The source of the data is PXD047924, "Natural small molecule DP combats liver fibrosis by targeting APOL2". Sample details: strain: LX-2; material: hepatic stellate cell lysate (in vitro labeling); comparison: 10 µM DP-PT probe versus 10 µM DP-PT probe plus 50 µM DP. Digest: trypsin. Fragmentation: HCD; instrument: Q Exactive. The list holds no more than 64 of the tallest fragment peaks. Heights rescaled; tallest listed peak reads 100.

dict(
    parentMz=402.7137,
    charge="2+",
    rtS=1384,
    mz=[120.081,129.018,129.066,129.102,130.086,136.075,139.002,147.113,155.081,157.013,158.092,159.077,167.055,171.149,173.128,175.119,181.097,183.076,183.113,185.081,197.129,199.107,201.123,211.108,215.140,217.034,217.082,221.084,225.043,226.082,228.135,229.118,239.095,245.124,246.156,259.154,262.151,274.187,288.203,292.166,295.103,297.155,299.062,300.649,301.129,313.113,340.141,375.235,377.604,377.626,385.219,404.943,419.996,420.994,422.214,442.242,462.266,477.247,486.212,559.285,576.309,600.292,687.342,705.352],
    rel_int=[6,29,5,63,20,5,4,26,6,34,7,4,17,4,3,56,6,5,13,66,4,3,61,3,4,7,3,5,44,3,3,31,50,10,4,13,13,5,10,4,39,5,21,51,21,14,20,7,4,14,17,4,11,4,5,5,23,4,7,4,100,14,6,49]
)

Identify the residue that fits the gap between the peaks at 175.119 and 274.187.
With a residue mass of 99.068, valine (V) matches the gap of 99.068.

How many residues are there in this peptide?
Residue count: 7.

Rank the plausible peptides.
1) LDNSTVR (probable)

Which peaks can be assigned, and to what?
576.309: y5
201.123: a2
175.119: y1
229.118: b2
462.266: y4
158.092: y1-NH3
375.235: y3
274.187: y2
559.285: y5-NH3
211.108: b2-H2O

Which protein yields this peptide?
Liprin-alpha-2 (PPFIA2, O75334), residues 1247 to 1253.

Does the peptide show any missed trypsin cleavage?
No missed sites.